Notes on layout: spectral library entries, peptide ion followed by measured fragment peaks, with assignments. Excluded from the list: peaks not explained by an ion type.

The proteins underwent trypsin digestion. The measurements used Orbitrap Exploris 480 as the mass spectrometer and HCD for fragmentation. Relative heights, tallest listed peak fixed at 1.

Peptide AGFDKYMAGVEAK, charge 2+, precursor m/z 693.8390
MZ=120.08|INT=0.649 imm F
MZ=129.07|INT=0.082 b2+
MZ=129.10|INT=1.000 y1-H2O+
MZ=130.09|INT=0.225 y1-NH3+
MZ=136.07|INT=0.278 imm Y
MZ=147.11|INT=0.438 y1+
MZ=157.10|INT=0.057 internal-GV
MZ=200.14|INT=0.143 y2-H2O+
MZ=201.12|INT=0.138 y2-NH3+
MZ=218.15|INT=0.420 y2+
MZ=228.13|INT=0.092 internal-AGV
MZ=229.12|INT=0.052 internal-VE
MZ=235.11|INT=0.051 internal-FD-CO
MZ=244.13|INT=0.210 internal-DK
MZ=263.10|INT=0.092 internal-FD
MZ=276.13|INT=0.064 b3+
MZ=320.12|INT=0.080 internal-GFD
MZ=329.18|INT=0.164 y3-H2O+
MZ=347.19|INT=0.128 y3+
MZ=357.17|INT=0.065 internal-AGVE
MZ=498.76|INT=0.056 y9++
MZ=503.28|INT=0.135 y5+
MZ=574.32|INT=0.172 y6+
MZ=658.32|INT=0.069 y12++
MZ=682.31|INT=0.133 b6+
MZ=705.35|INT=0.248 y7+
MZ=813.36|INT=0.060 b7+
MZ=868.42|INT=0.357 y8+
MZ=941.41|INT=0.161 b9+
MZ=996.51|INT=0.111 y9+
MZ=1040.48|INT=0.082 b10+
MZ=1111.53|INT=0.080 y10+
Posterior probability: 99%

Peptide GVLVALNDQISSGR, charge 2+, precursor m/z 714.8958
MZ=129.10|INT=0.648 a2+
MZ=157.10|INT=0.268 b2+
MZ=175.12|INT=0.363 y1+
MZ=270.18|INT=0.684 b3+
MZ=284.20|INT=0.091 internal-LVA
MZ=319.17|INT=0.076 y3+
MZ=369.25|INT=0.086 b4+
MZ=406.20|INT=0.160 y4+
MZ=440.28|INT=0.073 b5+
MZ=519.29|INT=0.108 y5+
MZ=647.34|INT=0.214 y6+
MZ=762.37|INT=0.136 y7+
MZ=876.41|INT=0.508 y8+
MZ=989.49|INT=0.509 y9+
MZ=1060.53|INT=1.000 y10+
MZ=1159.60|INT=0.300 y11+
Posterior probability: 99%

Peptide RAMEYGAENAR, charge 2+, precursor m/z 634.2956
MZ=112.09|INT=0.178 imm R-NH3
MZ=136.08|INT=0.340 imm Y
MZ=157.11|INT=0.153 y1-H2O+
MZ=158.09|INT=0.240 y1-NH3+
MZ=175.12|INT=0.953 y1+
MZ=343.16|INT=0.107 y3-NH3+
MZ=360.20|INT=0.174 y3+
MZ=488.22|INT=0.149 b4+
MZ=617.29|INT=0.298 y6+
MZ=625.29|INT=0.123 precursor-H2O++
MZ=625.78|INT=1.000 precursor-NH3++
MZ=708.31|INT=0.132 b6+
MZ=779.34|INT=0.151 b7+
MZ=780.35|INT=0.211 y7+
MZ=880.39|INT=0.116 a8+
MZ=908.38|INT=0.258 b8+
MZ=1022.42|INT=0.160 b9+
MZ=1040.44|INT=0.158 y9+
MZ=1111.47|INT=0.235 y10+
Posterior probability: 99%

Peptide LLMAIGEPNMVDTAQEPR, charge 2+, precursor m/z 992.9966
MZ=175.12|INT=0.180 y1+
MZ=185.13|INT=0.085 internal-AI
MZ=187.07|INT=0.089 internal-GE
MZ=199.18|INT=0.131 a2+
MZ=203.08|INT=0.088 internal-MA
MZ=227.17|INT=0.360 b2+
MZ=272.17|INT=0.315 y2+
MZ=300.15|INT=0.088 internal-IGE
MZ=316.17|INT=0.244 internal-LMA
MZ=358.21|INT=0.269 b3+
MZ=401.26|INT=0.114 a4+
MZ=429.25|INT=0.253 b4+
MZ=629.30|INT=0.098 y11++
MZ=701.35|INT=0.196 y6+
MZ=816.39|INT=0.136 y7+
MZ=915.44|INT=0.118 y8+
MZ=983.98|INT=0.092 precursor-H2O++
MZ=1046.48|INT=0.125 y9+
MZ=1257.58|INT=1.000 y11+
MZ=1386.64|INT=0.128 y12+
MZ=1443.65|INT=0.684 y13+
MZ=1556.74|INT=0.132 y14+
MZ=1627.79|INT=0.096 y15+
Posterior probability: 99%

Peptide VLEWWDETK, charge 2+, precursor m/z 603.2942
MZ=129.10|INT=0.738 y1-H2O+
MZ=130.09|INT=0.190 y1-NH3+
MZ=147.11|INT=0.433 y1+
MZ=159.09|INT=0.459 imm W
MZ=185.16|INT=1.000 a2+
MZ=213.16|INT=0.486 b2+
MZ=248.16|INT=0.139 y2+
MZ=359.19|INT=0.106 y3-H2O+
MZ=492.23|INT=0.214 y4+
MZ=678.30|INT=0.296 y5+
MZ=975.41|INT=0.120 y7-H2O+
MZ=993.42|INT=0.309 y7+
Posterior probability: 99%